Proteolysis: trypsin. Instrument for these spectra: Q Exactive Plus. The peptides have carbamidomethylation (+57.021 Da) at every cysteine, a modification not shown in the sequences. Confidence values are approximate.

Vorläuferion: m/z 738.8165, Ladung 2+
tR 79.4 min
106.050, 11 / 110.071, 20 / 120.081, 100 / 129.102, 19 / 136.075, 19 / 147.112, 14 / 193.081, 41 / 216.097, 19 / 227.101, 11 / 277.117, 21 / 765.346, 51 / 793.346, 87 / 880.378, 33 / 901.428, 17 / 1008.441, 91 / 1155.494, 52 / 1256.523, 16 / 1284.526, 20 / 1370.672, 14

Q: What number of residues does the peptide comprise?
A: Residues: 13.

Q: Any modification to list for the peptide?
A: None to report.

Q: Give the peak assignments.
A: 106.050 = y1 +S; 193.081 = y2 +S; 793.346 = b7; 880.378 = b8 +S; 1008.441 = b9 +Q; 1155.494 = b10 +F; 765.346 = y7-18; 216.097 = int(SQ); 277.117 = int(FE); 120.081 = imm(F); 136.075 = imm(Y)

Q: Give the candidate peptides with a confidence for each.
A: DSGRDYVSQFESS - 99%